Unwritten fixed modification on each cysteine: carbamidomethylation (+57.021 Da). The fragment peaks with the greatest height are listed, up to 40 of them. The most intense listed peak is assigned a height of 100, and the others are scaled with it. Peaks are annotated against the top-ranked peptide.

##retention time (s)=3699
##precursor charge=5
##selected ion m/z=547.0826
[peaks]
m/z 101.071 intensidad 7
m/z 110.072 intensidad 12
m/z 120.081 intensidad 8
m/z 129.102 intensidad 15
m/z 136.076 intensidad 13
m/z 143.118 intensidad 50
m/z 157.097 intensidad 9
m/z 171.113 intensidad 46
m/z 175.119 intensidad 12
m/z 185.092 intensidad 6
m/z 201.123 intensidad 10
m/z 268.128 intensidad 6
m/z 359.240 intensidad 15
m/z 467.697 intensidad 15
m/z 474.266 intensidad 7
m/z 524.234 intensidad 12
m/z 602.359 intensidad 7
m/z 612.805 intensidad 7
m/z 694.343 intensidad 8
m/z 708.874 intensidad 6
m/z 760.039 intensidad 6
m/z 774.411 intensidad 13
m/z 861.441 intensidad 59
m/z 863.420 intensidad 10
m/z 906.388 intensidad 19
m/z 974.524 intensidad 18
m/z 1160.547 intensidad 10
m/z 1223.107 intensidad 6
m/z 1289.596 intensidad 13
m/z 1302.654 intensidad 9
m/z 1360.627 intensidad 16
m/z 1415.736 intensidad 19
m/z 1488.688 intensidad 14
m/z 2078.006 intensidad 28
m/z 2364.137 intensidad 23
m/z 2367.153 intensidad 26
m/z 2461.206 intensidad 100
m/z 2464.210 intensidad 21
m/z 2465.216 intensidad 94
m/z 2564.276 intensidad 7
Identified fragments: 861.441 = y8, 143.118 = a2, 171.113 = b2, 2078.006 = y18, 1415.736 = y13, 974.524 = y9, 359.240 = y3, 774.411 = y7, 110.072 = imm(H), 175.119 = y1, 1302.654 = y12, 474.266 = y4, 602.359 = y5, 101.071 = imm(Q), 760.039 = y20 3+, 1223.107 = y22-NH3 2+
Interpretation: VAVPSTVHCDHLIEAQISGDKDLAR
P(correct): 0.99
Runners-up: none in contention
Modifications: only the fixed ones | Elemental formula: C116H191N35O39S | Intensity explained: 40% | Source protein: Aconitate hydratase, mitochondrial (mAcon2, Q8T4D6) | Order not shown by the fragments: V1-A2, V3-S5, T6-V7, H8-L12, E14-Q16, G19-D20, L23-A24

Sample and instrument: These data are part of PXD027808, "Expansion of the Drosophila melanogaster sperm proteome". The analysed material came from Drosophila melanogaster. Conditions of this sample: strain: w1118; material: sperm from seminal vesicles; time: 7 days old; medium: cornmeal medium. Enzyme: trypsin. Instrument | Q Exactive.